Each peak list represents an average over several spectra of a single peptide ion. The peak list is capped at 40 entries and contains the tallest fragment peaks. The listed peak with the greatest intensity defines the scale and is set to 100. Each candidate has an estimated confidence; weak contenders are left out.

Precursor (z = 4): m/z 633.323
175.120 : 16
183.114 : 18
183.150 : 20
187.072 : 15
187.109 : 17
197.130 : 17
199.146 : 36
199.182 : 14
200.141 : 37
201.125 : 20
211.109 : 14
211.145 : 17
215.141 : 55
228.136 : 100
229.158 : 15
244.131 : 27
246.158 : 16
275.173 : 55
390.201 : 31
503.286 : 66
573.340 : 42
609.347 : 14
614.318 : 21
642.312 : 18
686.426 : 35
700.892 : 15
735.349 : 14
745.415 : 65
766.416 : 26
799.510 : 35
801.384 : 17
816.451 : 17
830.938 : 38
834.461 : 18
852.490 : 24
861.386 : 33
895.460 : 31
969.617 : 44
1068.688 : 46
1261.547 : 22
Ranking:
1. LNIGEDVEEMLRSDLALELDGAK, 99%
Mods: none | Bond coverage: 12 of 22 | From protein: Bacterioferritin (bfr, P0ABD3) | Position in protein: 77-99 | Organism: Escherichia coli | Order taken from the database: L1-N2, I3-D6, L11-D14, L17-E18, G21-K23
Peak labels: 275.173 y3, 390.201 y4, 503.286 y5, 745.415 y7, 816.451 y8, 700.892 y13++, 766.416 y14++, 830.938 y15++, 895.460 y16++, 228.136 b2, 642.312 b6, 801.384 b14++, 201.125 y2-NH3, 614.318 y6-H2O, 211.109 b2-NH3, 735.349 b13-NH3++, 200.141 a2, 187.072 internal GE

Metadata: Organism of origin: Escherichia coli. MS/MS fragmentation: HCD.